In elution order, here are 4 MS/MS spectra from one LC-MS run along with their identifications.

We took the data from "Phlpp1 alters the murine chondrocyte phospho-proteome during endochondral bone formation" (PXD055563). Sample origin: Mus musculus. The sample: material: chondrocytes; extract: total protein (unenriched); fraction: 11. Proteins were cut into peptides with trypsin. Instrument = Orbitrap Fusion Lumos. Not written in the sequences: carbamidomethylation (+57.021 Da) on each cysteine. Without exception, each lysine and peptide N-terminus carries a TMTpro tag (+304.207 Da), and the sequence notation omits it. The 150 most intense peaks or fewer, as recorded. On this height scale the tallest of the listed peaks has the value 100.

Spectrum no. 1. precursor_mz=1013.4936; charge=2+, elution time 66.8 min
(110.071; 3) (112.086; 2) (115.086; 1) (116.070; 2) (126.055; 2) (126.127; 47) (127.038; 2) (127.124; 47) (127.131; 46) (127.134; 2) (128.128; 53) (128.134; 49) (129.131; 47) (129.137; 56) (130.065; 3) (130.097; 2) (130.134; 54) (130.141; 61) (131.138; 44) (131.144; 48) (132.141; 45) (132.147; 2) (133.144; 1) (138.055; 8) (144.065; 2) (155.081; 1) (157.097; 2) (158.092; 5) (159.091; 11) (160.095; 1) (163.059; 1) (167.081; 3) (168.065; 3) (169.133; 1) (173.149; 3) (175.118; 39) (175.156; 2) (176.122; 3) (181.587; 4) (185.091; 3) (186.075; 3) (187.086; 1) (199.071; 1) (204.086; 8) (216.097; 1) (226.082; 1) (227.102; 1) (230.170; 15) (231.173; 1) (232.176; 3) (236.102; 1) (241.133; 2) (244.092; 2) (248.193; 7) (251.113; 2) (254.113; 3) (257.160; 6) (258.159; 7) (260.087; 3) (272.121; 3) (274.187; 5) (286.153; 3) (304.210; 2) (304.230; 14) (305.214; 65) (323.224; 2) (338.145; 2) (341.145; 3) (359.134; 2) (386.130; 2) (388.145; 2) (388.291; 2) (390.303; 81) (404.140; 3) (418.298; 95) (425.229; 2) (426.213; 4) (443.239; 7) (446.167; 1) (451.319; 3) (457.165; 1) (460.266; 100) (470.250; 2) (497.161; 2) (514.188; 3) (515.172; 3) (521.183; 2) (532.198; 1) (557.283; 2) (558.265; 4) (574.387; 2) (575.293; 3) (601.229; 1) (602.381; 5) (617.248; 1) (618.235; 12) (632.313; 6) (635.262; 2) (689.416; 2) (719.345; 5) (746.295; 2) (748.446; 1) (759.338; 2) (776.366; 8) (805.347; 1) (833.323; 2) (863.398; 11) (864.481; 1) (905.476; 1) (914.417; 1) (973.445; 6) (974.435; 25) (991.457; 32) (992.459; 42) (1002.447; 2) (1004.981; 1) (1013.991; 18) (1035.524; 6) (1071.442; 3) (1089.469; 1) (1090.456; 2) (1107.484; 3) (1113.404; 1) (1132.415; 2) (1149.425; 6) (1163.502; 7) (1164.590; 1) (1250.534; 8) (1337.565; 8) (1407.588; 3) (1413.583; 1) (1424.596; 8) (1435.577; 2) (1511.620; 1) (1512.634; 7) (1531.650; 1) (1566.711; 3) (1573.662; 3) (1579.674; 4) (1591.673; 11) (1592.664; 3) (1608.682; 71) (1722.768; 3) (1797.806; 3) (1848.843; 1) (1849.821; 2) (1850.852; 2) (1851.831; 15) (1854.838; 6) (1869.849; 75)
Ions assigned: 175.118 [y1] | 274.187 [y2] | 460.266 [y3] | 575.293 [y4] | 632.313 [y5] | 719.345 [y6] | 776.366 [y7] | 863.398 [y8] | 991.457 [y9] | 1163.502 [y11] | 1250.534 [y12] | 1337.565 [y13] | 1424.596 [y14] | 1511.620 [y15] | 1608.682 [y16] | 418.298 [b1] | 602.381 [b3] | 689.416 [b4] | 1035.524 [b8] | 1566.711 [b14] | 158.092 [y1-17] | 257.160 [y2-17] | 443.239 [y3-17] | 557.283 [y4-18] | 558.265 [y4-17] | 759.338 [y7-17] | 973.445 [y9-18] | 974.435 [y9-17] | 390.303 [a1] | 574.387 [a3] | 1004.981 [precursor-17^2] | 157.097 [int PS-28] | 167.081 [int PS-18] | 185.091 [int PS] | 216.097 [int QS] | 244.092 [int DQ] | 254.113 [int PSS-18] | 258.159 [int WV-28] | 260.087 [int SGD] | 272.121 [int PSS] | 286.153 [int WV] | 359.134 [int GDW] | 388.145 [int SGDQ] | 446.167 [int SGDW] | 112.086 [immonium R-17] | 159.091 [immonium W] | 305.214 [tag ion] | 126.127 [tag reporter] | 127.124 [tag reporter] | 127.131 [tag reporter] | 127.134 [tag reporter] | 128.128 [tag reporter] | 128.134 [tag reporter] | 129.131 [tag reporter] | 129.137 [tag reporter] | 130.134 [tag reporter] | 130.141 [tag reporter] | 131.138 [tag reporter] | 131.144 [tag reporter] | 132.141 [tag reporter] | 132.147 [tag reporter] | 133.144 [tag reporter] | 160.095 [immonium W iso1] | 176.122 [y1 iso1]
Possible peptides: {"LPSSSSGDQSGSGDWVR": "99%"}
PTMs: only the fixed ones | Elemental formula: C78[13C]7H133N23[15N]2O32 | Explained intensity: 77%

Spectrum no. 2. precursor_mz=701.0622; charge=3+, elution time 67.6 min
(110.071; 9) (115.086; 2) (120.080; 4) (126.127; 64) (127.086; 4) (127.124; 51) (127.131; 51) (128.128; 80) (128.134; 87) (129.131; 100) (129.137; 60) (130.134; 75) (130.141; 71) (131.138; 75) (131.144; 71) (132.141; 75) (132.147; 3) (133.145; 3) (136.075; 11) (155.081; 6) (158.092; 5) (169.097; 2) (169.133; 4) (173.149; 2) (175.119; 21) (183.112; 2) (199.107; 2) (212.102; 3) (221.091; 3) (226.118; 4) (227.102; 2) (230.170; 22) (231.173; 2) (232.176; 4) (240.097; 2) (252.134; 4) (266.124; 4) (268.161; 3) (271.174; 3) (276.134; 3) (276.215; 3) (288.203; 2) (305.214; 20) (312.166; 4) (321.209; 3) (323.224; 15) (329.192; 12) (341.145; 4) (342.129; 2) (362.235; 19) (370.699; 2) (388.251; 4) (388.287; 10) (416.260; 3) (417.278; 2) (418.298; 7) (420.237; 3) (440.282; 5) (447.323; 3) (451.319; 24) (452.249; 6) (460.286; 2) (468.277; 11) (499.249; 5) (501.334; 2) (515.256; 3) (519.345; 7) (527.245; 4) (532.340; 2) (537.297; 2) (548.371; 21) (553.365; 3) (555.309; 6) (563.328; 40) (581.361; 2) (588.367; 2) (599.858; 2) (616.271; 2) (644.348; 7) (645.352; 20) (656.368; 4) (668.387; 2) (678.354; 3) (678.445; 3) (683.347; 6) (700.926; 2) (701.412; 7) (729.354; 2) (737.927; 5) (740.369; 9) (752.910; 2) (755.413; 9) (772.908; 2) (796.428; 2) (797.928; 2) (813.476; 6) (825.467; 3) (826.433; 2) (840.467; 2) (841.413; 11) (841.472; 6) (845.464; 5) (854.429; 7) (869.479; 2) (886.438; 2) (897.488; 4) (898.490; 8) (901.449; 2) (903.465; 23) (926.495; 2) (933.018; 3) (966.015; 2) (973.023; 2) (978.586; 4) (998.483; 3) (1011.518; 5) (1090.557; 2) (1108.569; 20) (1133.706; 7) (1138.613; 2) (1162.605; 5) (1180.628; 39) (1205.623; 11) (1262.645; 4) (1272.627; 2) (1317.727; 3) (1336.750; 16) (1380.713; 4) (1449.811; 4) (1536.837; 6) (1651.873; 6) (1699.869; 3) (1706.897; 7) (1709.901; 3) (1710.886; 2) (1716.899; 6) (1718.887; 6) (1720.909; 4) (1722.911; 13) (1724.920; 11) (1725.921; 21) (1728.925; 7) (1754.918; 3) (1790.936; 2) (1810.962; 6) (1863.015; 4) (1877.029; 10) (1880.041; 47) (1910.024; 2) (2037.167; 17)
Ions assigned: 175.119 [y1] | 288.203 [y2] | 416.260 [y3] | 563.328 [y4] | 678.354 [y5] | 903.465 [y7] | 668.387 [y8^2] | 1449.811 [y9] | 1536.837 [y10] | 825.467 [y11^2] | 452.249 [b1] | 599.858 [b5^2] | 158.092 [y1-17] | 271.174 [y2-17] | 886.438 [y7-17] | 501.334 [b2-64] | 588.367 [b3-64] | 898.490 [b10-18^2] | 1910.024 [b11-17] | 120.080 [immonium F] | 305.214 [tag ion] | 126.127 [tag reporter] | 127.124 [tag reporter] | 127.131 [tag reporter] | 128.128 [tag reporter] | 128.134 [tag reporter] | 129.131 [tag reporter] | 129.137 [tag reporter] | 130.134 [tag reporter] | 130.141 [tag reporter] | 131.138 [tag reporter] | 131.144 [tag reporter] | 132.141 [tag reporter] | 132.147 [tag reporter] | 133.145 [tag reporter]
Possible peptides: {"M(+15.99)LSNKPQDFQIR": "99%"}
PTMs: oxidation on M1 | Elemental formula: C80[13C]14H155N21[15N]4O26S | Explained intensity: 58% | Protein match: Myoferlin (Myof, Q69ZN7)

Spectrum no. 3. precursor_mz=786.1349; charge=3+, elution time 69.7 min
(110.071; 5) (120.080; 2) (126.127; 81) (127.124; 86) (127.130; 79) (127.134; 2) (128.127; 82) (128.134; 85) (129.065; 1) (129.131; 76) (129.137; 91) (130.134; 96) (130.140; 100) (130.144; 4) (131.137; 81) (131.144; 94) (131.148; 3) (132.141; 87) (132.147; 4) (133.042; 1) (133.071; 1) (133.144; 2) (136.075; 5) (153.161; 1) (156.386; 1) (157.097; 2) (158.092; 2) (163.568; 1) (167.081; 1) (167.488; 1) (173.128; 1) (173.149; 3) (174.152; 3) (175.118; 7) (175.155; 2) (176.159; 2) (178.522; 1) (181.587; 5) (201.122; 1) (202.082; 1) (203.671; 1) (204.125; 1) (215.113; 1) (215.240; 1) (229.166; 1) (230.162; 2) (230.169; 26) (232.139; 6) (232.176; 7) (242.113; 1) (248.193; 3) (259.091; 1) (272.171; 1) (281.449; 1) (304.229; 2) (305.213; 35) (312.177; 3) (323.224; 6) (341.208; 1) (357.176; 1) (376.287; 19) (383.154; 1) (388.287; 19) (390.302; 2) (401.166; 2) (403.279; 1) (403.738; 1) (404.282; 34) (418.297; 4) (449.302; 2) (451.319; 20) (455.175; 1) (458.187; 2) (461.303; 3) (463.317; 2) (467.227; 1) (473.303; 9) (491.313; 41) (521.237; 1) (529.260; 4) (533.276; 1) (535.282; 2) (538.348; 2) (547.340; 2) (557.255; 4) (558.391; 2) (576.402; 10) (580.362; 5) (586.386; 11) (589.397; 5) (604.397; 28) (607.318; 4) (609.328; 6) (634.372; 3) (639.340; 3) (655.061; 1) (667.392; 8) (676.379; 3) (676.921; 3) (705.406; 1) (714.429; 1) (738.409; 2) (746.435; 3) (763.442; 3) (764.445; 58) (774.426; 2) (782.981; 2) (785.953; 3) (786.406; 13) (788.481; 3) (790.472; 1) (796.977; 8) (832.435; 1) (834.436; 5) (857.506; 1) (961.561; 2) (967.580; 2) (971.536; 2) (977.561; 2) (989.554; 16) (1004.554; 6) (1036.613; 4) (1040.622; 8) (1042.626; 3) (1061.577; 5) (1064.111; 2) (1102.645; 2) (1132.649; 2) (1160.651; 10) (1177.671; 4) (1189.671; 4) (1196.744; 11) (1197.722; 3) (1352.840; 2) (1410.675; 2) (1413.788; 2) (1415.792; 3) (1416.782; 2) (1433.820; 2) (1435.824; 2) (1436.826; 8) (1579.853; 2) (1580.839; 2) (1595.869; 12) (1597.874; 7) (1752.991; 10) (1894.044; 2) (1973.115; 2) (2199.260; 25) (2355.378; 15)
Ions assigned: 451.319 [y1] | 580.362 [y2] | 667.392 [y3] | 764.445 [y4] | 1196.744 [y5] | 1352.840 [y7] | 676.921 [y7^2] | 1752.991 [y11] | 404.282 [b1] | 491.313 [b2] | 604.397 [b3] | 788.481 [b5] | 1004.554 [b7] | 1061.577 [b8] | 1160.651 [b9] | 796.977 [b10^2] | 746.435 [y4-18] | 473.303 [b2-18] | 586.386 [b3-18] | 857.506 [b6-18] | 376.287 [a1] | 463.317 [a2] | 576.402 [a3] | 1132.649 [a9] | 157.097 [int GV] | 173.128 [int SL-28] | 201.122 [int SL] | 401.166 [int PSSE] | 458.187 [int PSSEG] | 557.255 [int PSSEGV] | 589.397 [int GVK] | 305.213 [tag ion] | 126.127 [tag reporter] | 127.124 [tag reporter] | 127.130 [tag reporter] | 127.134 [tag reporter] | 128.127 [tag reporter] | 128.134 [tag reporter] | 129.131 [tag reporter] | 129.137 [tag reporter] | 130.134 [tag reporter] | 130.140 [tag reporter] | 130.144 [tag reporter] | 131.137 [tag reporter] | 131.144 [tag reporter] | 131.148 [tag reporter] | 132.141 [tag reporter] | 132.147 [tag reporter] | 133.144 [tag reporter]
Possible peptides: {"VSLPSSEGVKPSEK": "99%"}
PTMs: only the fixed ones | Elemental formula: C86[13C]21H181N19[15N]6O32 | Explained intensity: 80% | Protein match: Zinc finger transcription factor Trps1 (Trps1, Q925H1)

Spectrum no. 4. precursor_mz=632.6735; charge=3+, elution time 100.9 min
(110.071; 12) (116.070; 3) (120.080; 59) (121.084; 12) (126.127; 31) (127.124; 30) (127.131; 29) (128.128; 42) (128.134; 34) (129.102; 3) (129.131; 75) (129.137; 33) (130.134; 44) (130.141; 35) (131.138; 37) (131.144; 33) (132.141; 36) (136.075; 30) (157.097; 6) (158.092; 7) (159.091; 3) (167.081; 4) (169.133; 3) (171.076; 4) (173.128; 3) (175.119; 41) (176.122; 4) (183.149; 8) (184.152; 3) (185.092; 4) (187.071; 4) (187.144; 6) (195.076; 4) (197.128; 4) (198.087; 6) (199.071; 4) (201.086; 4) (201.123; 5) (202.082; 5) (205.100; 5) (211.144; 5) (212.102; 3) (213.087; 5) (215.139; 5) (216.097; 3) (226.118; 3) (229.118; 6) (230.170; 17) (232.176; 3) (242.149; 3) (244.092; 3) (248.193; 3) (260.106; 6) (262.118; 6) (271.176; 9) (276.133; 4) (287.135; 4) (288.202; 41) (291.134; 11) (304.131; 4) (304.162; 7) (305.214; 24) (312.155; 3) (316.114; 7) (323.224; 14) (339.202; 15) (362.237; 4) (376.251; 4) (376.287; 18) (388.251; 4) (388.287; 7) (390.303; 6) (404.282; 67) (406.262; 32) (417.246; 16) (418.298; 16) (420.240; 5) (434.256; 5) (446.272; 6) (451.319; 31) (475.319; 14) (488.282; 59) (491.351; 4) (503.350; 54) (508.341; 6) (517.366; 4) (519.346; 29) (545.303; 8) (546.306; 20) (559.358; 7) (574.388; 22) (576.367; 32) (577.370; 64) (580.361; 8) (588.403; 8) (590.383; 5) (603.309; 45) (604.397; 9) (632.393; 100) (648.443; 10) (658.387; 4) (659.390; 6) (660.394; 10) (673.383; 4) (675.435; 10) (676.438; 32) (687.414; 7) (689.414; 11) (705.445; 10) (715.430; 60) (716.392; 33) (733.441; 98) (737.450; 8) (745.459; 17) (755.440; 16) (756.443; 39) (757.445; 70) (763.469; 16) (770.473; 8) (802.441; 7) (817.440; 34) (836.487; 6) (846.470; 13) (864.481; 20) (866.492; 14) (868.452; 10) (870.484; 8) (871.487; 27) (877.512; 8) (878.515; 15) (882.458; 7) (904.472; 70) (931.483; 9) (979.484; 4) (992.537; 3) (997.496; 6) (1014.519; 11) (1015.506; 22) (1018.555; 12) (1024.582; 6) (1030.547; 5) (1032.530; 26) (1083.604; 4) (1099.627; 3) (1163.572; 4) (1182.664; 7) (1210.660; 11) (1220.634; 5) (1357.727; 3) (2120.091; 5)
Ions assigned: 175.119 [y1] | 288.202 [y2] | 417.246 [y3] | 488.282 [y4] | 603.309 [y5] | 716.392 [y6] | 817.440 [y7] | 904.472 [y8] | 1032.530 [y9] | 1163.572 [y10] | 404.282 [b1] | 503.350 [b2] | 733.441 [b4] | 864.481 [b5] | 992.537 [b6] | 158.092 [y1-17] | 271.176 [y2-17] | 1014.519 [y9-18] | 1015.506 [y9-17] | 715.430 [b4-18] | 846.470 [b5-18] | 376.287 [a1] | 604.397 [a3] | 705.445 [a4] | 836.487 [a5] | 187.071 [int DA] | 187.144 [int TL-28] | 197.128 [int TL-18] | 198.087 [int QS-18] | 201.086 [int AE] | 201.123 [int VE-28] | 215.139 [int TL] | 216.097 [int QS] | 229.118 [int VE] | 260.106 [int MQ] | 316.114 [int DAE] | 305.214 [tag ion] | 126.127 [tag reporter] | 127.124 [tag reporter] | 127.131 [tag reporter] | 128.128 [tag reporter] | 128.134 [tag reporter] | 129.131 [tag reporter] | 129.137 [tag reporter] | 130.134 [tag reporter] | 130.141 [tag reporter] | 131.138 [tag reporter] | 131.144 [tag reporter] | 132.141 [tag reporter] | 176.122 [y1 iso1]
Possible peptides: {"VVETMQSTLDAEIR": "99%"}
PTMs: only the fixed ones | Elemental formula: C74[13C]7H139N19[15N]2O28S | Explained intensity: 53% | Protein match: Myosin-8 (Myh8, P13542)
Likely also present: LGVYEVEDQLTAVR/3 at m/z 632.68, with 446.272 [y4] | 475.319 [b2] | 559.358 [y5] | 574.388 [b3] | 687.414 [y6] | 737.450 [b4] | 802.441 [y7] | 866.492 [b5] | 931.483 [y8] | 1030.547 [y9]